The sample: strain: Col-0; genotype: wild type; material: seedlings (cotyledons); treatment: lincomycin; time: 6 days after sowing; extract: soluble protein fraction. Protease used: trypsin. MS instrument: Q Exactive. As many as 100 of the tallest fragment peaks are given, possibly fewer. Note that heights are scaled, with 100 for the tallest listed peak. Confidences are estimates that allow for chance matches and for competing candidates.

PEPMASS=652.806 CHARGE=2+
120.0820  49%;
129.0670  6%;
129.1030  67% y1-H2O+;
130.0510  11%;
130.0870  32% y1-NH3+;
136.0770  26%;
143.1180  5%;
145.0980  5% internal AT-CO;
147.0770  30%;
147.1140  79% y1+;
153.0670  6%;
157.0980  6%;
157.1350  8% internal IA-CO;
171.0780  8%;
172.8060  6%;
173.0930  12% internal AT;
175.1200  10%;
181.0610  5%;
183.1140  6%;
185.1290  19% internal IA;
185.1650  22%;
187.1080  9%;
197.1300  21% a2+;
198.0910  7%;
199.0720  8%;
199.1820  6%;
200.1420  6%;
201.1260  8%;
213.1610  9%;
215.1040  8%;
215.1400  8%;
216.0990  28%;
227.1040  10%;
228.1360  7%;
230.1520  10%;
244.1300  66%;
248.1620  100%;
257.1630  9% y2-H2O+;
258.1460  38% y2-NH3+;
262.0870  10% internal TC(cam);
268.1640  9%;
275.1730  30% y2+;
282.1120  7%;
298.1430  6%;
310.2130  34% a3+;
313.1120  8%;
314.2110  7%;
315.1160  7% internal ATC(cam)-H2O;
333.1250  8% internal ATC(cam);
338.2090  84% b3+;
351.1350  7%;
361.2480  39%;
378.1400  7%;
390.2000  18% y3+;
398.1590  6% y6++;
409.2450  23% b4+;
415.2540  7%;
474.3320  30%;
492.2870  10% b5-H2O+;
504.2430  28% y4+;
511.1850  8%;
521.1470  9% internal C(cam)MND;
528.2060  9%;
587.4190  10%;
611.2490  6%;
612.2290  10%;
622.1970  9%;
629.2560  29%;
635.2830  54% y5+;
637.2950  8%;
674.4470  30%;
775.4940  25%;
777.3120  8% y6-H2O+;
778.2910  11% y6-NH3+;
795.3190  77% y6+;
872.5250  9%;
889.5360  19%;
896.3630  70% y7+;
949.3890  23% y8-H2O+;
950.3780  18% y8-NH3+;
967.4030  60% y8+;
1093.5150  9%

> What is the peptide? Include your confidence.
1. (pyro)-QIIATC(cam)MNDQK - 99%

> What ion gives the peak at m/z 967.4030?
m/z 967.4030 is y8+: the last 8 residues (ATCMNDQK), charge 1+.